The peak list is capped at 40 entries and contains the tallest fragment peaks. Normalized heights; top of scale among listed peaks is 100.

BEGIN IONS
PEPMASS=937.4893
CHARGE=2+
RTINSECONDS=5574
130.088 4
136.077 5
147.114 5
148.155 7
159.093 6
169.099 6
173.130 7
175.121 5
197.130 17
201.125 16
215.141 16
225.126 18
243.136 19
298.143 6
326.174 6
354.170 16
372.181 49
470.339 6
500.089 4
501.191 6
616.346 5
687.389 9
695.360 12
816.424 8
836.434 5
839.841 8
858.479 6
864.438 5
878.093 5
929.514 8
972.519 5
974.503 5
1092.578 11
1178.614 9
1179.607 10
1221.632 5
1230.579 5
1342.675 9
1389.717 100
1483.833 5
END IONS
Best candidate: EIEIPAEYLEAAQIER
Match probability: 99%
PTMs: none | Calculated mass: 1872.9469 Da | Bonds covered: 10 of 15 | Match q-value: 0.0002 | Precursor neutral mass: 1872.964 Da | Order taken from the database: E1-I2, P5-A6, A12-E15
Assigned peaks: y12 1389.72 | b3 372.18 | b2 243.14 | b2-H2O 225.13 | a2 215.14 | b3-H2O 354.17 | y12(2+) 695.36 | y9 1092.58 | y6 687.39 | y8 929.51 | y7 816.42 | internal PAE 298.14 | internal PA 169.10 | y5 616.35 | y1 175.12 | imm Y 136.08 | y10 1221.63

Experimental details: Protein cleavage by trypsin. Spectra from Orbitrap Fusion, fragmentation method HCD.